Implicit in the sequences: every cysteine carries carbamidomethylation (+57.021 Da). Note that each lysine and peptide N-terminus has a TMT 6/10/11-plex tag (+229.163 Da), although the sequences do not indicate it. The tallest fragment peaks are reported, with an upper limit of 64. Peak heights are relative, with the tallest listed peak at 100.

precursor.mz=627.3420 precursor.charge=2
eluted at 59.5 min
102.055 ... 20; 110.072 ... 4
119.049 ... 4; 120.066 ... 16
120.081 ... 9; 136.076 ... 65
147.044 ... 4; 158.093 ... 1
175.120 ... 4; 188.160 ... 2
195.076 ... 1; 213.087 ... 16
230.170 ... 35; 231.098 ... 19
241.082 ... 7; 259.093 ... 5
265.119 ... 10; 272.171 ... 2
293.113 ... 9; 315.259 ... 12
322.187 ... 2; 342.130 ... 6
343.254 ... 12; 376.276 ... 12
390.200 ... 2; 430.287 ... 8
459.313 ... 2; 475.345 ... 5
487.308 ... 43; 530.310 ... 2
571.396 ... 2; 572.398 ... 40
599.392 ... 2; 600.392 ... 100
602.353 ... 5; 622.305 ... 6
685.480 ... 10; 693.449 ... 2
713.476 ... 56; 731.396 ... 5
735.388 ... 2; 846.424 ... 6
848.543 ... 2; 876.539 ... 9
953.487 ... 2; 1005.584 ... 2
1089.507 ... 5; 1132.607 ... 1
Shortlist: {"ISGLIYEET": "99%"}
Monoisotopic mass: 1252.6754 Da | Share of listed intensity explained: 81% | Backbone bonds with an ion: 8 of 8 | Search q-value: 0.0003 | Residues the ladder does not order: none
Fragment annotation:
102.055: y1-18
120.066: y1
136.076: imm(Y)
230.170: cleaved tag
231.098: y2-18
241.082: int(EE-18)
259.093: int(EE)
265.119: int(YE-28)
293.113: int(YE)
315.259: a1
343.254: b1
430.287: b2
459.313: a3
487.308: b3
572.398: a4
600.392: b4
685.480: a5
713.476: b5
848.543: a6
876.539: b6
1005.584: b7

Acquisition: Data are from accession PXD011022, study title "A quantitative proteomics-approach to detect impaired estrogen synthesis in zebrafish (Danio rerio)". Sample: Danio rerio. Experimental condition: material: testis; time: 21 days exposure. Proteolysis: trypsin. Mass spectrometer: Q Exactive.